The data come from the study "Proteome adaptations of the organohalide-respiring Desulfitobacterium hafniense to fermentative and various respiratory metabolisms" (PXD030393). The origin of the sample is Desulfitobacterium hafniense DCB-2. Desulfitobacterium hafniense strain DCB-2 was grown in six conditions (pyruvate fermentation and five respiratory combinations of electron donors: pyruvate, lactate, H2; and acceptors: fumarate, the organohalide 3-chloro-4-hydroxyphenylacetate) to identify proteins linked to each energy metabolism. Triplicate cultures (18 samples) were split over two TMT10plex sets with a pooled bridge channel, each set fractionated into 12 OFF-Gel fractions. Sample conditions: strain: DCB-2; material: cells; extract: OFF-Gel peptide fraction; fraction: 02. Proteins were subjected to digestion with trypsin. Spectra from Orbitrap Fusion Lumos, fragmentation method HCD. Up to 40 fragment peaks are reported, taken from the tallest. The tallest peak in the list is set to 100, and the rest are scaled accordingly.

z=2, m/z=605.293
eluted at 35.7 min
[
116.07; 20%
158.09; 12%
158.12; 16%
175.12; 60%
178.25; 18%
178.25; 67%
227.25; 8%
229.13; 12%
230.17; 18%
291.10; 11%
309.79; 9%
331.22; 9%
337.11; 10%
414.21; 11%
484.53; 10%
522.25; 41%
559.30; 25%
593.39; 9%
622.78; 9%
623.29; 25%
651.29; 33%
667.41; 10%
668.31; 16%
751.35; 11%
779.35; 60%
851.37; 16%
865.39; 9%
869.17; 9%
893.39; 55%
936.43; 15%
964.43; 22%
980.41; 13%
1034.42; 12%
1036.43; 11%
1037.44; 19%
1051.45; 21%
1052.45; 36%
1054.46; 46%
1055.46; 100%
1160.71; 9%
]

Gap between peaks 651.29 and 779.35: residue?
Taking the difference yields 128.06, in agreement with glutamine (Q), residue mass 128.06.

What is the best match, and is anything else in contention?
[TMT6plex]-EM[Dioxidation]EQNAAR
Conf.: fairly confident, 90%

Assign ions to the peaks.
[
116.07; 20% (?)
158.09; 12% (y1-NH3)
158.12; 16% (?)
175.12; 60% (y1)
178.25; 18% (?)
178.25; 67% (?)
227.25; 8% (?)
229.13; 12% (y2-NH3)
230.17; 18% (tag ion)
291.10; 11% (?)
309.79; 9% (?)
331.22; 9% (a1)
337.11; 10% (?)
414.21; 11% (y4-NH3)
484.53; 10% (?)
522.25; 41% (b2)
559.30; 25% (y5)
593.39; 9% (?)
622.78; 9% (?)
623.29; 25% (a3)
651.29; 33% (b3)
667.41; 10% (?)
668.31; 16% (?)
751.35; 11% (a4)
779.35; 60% (b4)
851.37; 16% (y7)
865.39; 9% (a5)
869.17; 9% (?)
893.39; 55% (b5)
936.43; 15% (a6)
964.43; 22% (b6)
980.41; 13% (?)
1034.42; 12% (?)
1036.43; 11% (?)
1037.44; 19% (?)
1051.45; 21% (?)
1052.45; 36% (?)
1054.46; 46% (?)
1055.46; 100% (?)
1160.71; 9% (?)
]

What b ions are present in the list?
b2, b3, b4, b5 and b6.